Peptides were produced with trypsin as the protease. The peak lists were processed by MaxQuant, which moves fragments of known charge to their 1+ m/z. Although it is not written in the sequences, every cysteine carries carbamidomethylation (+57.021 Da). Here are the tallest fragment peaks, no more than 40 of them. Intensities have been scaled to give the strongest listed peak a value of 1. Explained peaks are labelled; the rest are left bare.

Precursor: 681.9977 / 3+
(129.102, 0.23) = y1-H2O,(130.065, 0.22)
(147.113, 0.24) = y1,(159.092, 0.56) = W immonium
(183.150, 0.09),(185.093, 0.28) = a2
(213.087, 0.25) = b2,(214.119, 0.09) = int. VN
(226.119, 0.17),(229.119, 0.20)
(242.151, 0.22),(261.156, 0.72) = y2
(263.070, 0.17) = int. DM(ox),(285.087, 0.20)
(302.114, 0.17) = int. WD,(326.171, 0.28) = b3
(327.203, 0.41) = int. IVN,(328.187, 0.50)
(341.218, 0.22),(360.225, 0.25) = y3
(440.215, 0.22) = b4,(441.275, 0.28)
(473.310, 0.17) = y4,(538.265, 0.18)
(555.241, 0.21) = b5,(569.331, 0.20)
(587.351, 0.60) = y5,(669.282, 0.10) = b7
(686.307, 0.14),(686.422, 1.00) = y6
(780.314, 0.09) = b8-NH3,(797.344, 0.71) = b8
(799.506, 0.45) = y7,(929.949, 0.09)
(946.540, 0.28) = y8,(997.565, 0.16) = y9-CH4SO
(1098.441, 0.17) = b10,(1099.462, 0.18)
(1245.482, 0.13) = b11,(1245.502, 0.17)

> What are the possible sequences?
1. DPINDGGQWDM(ox)IVNLVNK (very strong, 98%)

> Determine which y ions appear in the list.
y1, y2, y3, y4, y5, y6, y7 and y8.

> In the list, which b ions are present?
b2, b3, b4, b5, b7, b8, b10 and b11.

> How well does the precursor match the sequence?
Expected m/z 681.9983; deviation -0.9 ppm.

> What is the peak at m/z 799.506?
m/z 799.506 corresponds to y7, i.e. the last 7 residues (IVNLVNK), charge 1+.